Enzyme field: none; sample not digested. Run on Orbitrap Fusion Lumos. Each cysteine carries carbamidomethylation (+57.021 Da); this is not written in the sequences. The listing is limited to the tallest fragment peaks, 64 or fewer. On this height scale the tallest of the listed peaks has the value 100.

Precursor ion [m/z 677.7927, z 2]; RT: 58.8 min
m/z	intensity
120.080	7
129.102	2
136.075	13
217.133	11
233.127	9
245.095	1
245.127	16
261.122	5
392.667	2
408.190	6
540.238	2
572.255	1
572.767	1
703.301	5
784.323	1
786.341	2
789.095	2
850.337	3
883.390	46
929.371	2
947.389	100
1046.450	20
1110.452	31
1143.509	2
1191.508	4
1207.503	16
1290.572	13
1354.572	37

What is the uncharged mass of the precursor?
Subtract 1.00728 from the m/z and multiply the result by 2: 1353.571 Da.

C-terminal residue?
Residue: tyrosine (Y).

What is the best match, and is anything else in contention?
FPYPM[Oxidation]YSRDY (confident)

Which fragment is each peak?
y4 540.238, y5 +Y 703.301, y6 +M[Oxidation] 850.337, y7 +P 947.389, y8 +Y 1110.452, y9 +P 1207.503, b2 +FP 245.127, b3 +Y 408.190, y6-CH4SO 786.341, y7-CH4SO 883.390, y7-H2O 929.371, y8-CH4SO 1046.450, y9-CH4SO 1143.509, a2 217.133, parent 1354.572, internal-PY-CO 233.127, internal-PM[Oxidation] 245.095, internal-PY 261.122, imm(F) 120.080, imm(Y) 136.075